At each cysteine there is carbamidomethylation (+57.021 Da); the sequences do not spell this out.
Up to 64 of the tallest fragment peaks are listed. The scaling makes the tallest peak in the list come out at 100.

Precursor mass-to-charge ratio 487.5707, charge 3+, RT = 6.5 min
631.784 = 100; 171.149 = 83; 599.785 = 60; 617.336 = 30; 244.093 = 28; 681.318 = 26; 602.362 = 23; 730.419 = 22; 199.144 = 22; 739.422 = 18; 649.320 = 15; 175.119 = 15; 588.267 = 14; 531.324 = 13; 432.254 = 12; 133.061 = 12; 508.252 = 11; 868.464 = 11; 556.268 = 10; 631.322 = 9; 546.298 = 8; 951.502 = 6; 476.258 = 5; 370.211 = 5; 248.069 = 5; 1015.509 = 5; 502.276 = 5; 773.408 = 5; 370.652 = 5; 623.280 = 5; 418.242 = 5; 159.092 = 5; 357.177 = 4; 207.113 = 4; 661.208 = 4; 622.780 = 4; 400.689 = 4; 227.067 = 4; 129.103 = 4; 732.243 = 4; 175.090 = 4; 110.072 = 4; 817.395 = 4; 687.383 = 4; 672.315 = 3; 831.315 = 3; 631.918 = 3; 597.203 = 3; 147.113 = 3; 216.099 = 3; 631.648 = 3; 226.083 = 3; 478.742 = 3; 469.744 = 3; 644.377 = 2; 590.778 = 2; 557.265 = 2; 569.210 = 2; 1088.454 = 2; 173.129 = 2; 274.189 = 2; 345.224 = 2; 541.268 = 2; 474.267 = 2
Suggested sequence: VVSCM(ox)EHAVSAVR, probability 0.99
Monoisotopic mass: 1459.6912 Da; Backbone bonds with an ion: 12 of 12; Source protein: Dehydrogenase/reductase 9 (DHRS9, A0A2U9AVC4); Residues: 265-277; Taxon: Scophthalmus maximus; Precursor neutral mass: 1459.690 Da; Residues the ladder does not order: none
Fragment assignments:
- y11(2+), 631.784
- a2, 171.149
- y11-CH4SO(2+), 599.785
- y12(2+), 681.318
- y6, 602.362
- b2, 199.144
- y7, 739.422
- y12-CH4SO(2+), 649.320
- y1, 175.119
- y10(2+), 588.267
- y5, 531.324
- y4, 432.254
- y9(2+), 508.252
- y8, 868.464
- y10-CH4SO(2+), 556.268
- y9-CH4SO, 951.502
- y7(2+), 370.211
- int SC, 248.069
- y11-H2O(2+) iso1, 623.280
- y11-H2O(2+), 622.780
- immonium H, 110.072
- y12-H2O(2+), 672.315
- y2, 274.189
- y3, 345.224

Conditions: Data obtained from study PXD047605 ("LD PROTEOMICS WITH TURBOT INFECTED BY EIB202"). Taxon: Scophthalmus maximus. Sample details: material: liver lipid droplets; time: 48 hours post-injection; treatment: PBS injection (control). For digestion, trypsin was used. Spectra were recorded on Q Exactive HF using HCD fragmentation.